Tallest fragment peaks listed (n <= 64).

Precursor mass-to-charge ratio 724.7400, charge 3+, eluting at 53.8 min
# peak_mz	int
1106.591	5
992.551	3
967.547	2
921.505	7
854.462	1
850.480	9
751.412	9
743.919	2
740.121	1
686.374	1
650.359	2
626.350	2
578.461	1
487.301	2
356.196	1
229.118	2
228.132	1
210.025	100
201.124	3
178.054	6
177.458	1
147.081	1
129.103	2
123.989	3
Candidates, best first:
1. N[Deamidated]LVEKTPALVNAAVTYSKPR (good, 95%)
Modifications: deamidation on N1 | Error: +1.4 ppm | Intensity explained: 30% | Bond coverage: 11 of 19 | Species: Homo sapiens | Order not shown by the fragments: N1-L2, V3-T6, P7-A8, S17-R20
Fragment ions: y4 at 487.301 | y5 at 650.359 | y6 at 751.412 | y7 at 850.480 | y8 at 921.505 | y9 at 992.551 | y10 at 1106.591 | y14^2 at 743.919 | b2 at 229.118 | b6 at 686.374 | b8 at 854.462 | b9 at 967.547 | b12^2 at 626.350 | a2 at 201.124

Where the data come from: The origin of the sample is Homo sapiens. Conditions of this sample: run type: fraction series; material: kidney cortex biopsy, pooled; fraction: gel slice 24. The proteins had been digested by trypsin. The measurements were made on Q Exactive HF.